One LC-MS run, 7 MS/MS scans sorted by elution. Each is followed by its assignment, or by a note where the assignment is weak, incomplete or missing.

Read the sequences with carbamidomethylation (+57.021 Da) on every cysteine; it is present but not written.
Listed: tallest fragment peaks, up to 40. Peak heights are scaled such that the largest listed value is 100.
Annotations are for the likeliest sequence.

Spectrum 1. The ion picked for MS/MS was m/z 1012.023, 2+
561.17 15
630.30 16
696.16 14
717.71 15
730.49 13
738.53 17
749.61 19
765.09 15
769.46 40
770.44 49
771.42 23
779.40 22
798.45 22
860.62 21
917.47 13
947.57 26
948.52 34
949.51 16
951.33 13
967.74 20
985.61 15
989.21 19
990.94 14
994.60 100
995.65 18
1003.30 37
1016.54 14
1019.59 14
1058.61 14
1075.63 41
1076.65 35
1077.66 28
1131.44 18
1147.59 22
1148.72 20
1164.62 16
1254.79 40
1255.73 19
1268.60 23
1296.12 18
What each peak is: 630.30 is y5, 948.52 is y8, 1019.59 is y9, 1147.59 is y11, 947.57 is b10, 1075.63 is b12, 1003.30 is parent-18(2+), 949.51 is y8 M+1, 1148.72 is y11 M+1
Candidate sequences:
1. VVVLGTGSYAGASCAQLVN(+0.98)R	45%
2. VVVLGTGSYAGASCAQ(+0.98)LVNR	20%
3. another sequence or form	35%
Same sequence; the site is what is uncertain.
Precursor neutral mass: 2022.031 Da

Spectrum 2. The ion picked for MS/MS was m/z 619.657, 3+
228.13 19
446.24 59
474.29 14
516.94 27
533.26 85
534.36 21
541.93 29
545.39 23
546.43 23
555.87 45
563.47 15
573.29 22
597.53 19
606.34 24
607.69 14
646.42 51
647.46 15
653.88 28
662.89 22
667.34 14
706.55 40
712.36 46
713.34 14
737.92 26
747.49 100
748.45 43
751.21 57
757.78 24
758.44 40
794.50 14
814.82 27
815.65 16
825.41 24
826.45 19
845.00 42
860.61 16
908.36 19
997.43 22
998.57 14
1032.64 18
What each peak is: 446.24 is y4, 533.26 is y5, 646.42 is y6, 747.49 is y7, 860.61 is y8, 1032.64 is y10, 516.94 is y10(2+), 573.29 is y11(2+), 712.36 is b7, 825.41 is b8, 997.43 is b10, 555.87 is b11(2+), 606.34 is b12(2+), 662.89 is b13(2+), 706.55 is b14(2+), 597.53 is b12-18(2+), 653.88 is b13-18(2+), 534.36 is y5 M+1, 647.46 is y6 M+1, 713.34 is b7 M+1, 748.45 is y7 M+1, 998.57 is b10 M+1
Candidate sequences:
1. EHAM(+15.99)GGIIN(+0.98)GITLSGLTR	85%
2. another sequence or form	15%
Elemental formula: C78H133N23O27S; Precursor neutral mass: 1855.949 Da

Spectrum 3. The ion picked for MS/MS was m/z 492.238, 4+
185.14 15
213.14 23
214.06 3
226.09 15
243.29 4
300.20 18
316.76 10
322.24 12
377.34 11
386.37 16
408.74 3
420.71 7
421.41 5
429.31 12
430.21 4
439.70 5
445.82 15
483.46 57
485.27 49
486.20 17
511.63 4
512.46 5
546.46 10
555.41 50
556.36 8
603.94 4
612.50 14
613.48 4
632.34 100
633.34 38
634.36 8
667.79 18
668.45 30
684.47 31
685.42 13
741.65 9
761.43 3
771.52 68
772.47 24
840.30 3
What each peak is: 322.24 is y2, 485.27 is y3, 243.29 is y3(2+), 632.34 is y4, 316.76 is y4(2+), 429.31 is y6(2+), 511.63 is b8(2+), 555.41 is b9(2+), 603.94 is b10(2+), 667.79 is b11(2+), 445.82 is b11(3+), 741.65 is b12(2+), 840.30 is y6-17, 421.41 is b7-18(2+), 546.46 is b9-18(2+), 486.20 is y3 M+1, 633.34 is y4 M+1
Candidate sequences:
1. HKPFFSN(+0.98)YSPQFYFR	90%
Elemental formula: C97H124N22O23; Source protein: Elongation factor Tu (tuf, U1G9Y4); Protein's organism: Cutibacterium granulosum; Precursor neutral mass: 1964.923 Da

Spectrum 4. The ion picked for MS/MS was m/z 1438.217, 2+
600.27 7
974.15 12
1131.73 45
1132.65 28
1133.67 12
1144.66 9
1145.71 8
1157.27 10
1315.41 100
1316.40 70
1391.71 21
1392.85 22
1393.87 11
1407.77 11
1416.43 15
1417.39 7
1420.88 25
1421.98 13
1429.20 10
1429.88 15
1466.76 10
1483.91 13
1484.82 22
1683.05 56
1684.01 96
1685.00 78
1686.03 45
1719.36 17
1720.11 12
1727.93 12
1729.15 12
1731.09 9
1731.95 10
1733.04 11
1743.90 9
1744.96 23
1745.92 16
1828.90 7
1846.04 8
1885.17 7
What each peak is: 600.27 is y5, 1131.73 is y10, 1391.71 is y12, 1731.09 is y15, 1846.04 is y16, 1484.82 is b13, 1744.96 is b15, 1828.90 is y16-17, 1466.76 is b13-18, 1727.93 is b15-17, 1885.17 is b17-18, 1429.20 is parent-18(2+), 1132.65 is y10 M+1, 1392.85 is y12 M+1, 1731.95 is y15 M+1, 1745.92 is b15 M+1
Candidate sequences:
1. RPFMVVATQN(+0.98)PIEMEGTYPLPEAQR	15%
2. RPFMVVATQNPIEMEGTYPLPEAQ(+0.98)R	10%
3. RPFMVVATQNPIEMEGTYPLPEAQR at M+1	10%
4. RPFMVVATQ(+0.98)NPIEMEGTYPLPEAQR	5%
5. another sequence or form	60%
Precursor neutral mass: 2874.419 Da

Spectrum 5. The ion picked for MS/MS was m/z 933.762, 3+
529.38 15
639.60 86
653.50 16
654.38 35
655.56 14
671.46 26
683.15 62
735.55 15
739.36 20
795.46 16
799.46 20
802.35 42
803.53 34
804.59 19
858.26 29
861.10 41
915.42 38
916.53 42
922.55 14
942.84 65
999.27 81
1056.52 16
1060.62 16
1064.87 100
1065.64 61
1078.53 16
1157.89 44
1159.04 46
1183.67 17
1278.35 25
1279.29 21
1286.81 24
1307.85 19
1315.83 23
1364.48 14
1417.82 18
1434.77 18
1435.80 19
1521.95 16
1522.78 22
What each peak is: 654.38 is y6, 639.60 is y13(2+), 1364.48 is y14, 683.15 is y14(2+), 739.36 is y15(2+), 942.84 is y18(2+), 999.27 is y19(2+), 1157.89 is y21(2+), 671.46 is b6, 802.35 is b7, 915.42 is b8, 1078.53 is b9, 1435.80 is b12, 1522.78 is b13, 653.50 is b6-18, 1060.62 is b9-18, 1417.82 is b12-18, 1064.87 is y20(2+) or b20-18(2+), 655.56 is y6 M+1
Candidate sequences:
1. GIADQWMLYDQ(+0.98)ISPSASGSHGFSMGR	30%
2. GIADQWMLYDQISPSASGSHGFSMGR at M+1	5%
3. another sequence or form	65%
Precursor neutral mass: 2798.264 Da

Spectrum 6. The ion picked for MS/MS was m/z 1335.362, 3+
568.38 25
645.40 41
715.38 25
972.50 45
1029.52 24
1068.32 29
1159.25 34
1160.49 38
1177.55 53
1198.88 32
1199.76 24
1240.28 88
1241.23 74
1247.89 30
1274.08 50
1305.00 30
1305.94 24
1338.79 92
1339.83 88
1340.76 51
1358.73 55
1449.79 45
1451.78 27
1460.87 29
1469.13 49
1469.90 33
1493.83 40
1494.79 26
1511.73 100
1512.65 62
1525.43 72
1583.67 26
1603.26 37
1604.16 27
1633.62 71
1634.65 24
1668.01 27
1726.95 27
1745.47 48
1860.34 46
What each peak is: 645.40 is y7, 972.50 is y10, 1338.79 is y14, 1726.95 is y17, 1198.88 is y23(2+), 1305.00 is y25(2+), 1469.13 is y29(2+), 1525.43 is y30(2+), 1633.62 is y32(2+), 1860.34 is y36(2+), 1240.28 is y36(3+), 1274.08 is y37(3+), 1068.32 is b10, 1339.83 is y14 M+1
Candidate sequences:
1. ALTPDQLTDLGAQAVLAN(+0.98)AYHLFLQPGPDLVDEAGGVGR	60%
2. ALTPDQLTDLGAQAVLANAYHLFLQ(+0.98)PGPDLVDEAGGVGR	15%
3. ALTPDQLTDLGAQAVLANAYHLFLQPGPDLVDEAGGVGR at M+1	10%
4. another sequence or form	15%
Precursor neutral mass: 4003.064 Da

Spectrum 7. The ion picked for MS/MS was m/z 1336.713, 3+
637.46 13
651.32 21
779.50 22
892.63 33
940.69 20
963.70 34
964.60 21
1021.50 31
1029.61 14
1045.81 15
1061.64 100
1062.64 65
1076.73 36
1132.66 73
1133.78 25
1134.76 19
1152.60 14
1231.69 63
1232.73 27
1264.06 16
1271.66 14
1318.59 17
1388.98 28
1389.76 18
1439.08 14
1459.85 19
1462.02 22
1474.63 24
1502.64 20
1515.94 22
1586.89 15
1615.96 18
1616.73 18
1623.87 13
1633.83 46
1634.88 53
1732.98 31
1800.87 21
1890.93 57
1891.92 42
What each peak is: 1061.64 is y9, 1132.66 is y10, 1231.69 is y11, 1623.87 is y14, 1890.93 is y36(2+), 1029.61 is b11, 1388.98 is b27(2+), 1586.89 is b31(2+), 1732.98 is y33-18(2+), 940.69 is b10-18, 1062.64 is y9 M+1, 1133.78 is y10 M+1, 1232.73 is y11 M+1
Candidate sequences:
1. KVALLTAGGFAPCLSTAIAGLIEEYTQVAPEAEIIAYR at M+1	35%
2. KVALLTAGGFAPCLSTAIAGLIEEYTQ(+0.98)VAPEAEIIAYR	15%
3. another sequence or form	50%
Either deamidation, or the instrument picked a heavier isotope.
Precursor neutral mass: 4007.117 Da (M+1 peak)

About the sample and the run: The biological material was derived from Cutibacterium granulosum DSM 20700. Proteins were cut into peptides with trypsin. Fragmentation by CID; spectra measured on Orbitrap Fusion Lumos. Fragment masses are of low resolution, good to about 0.5 m/z.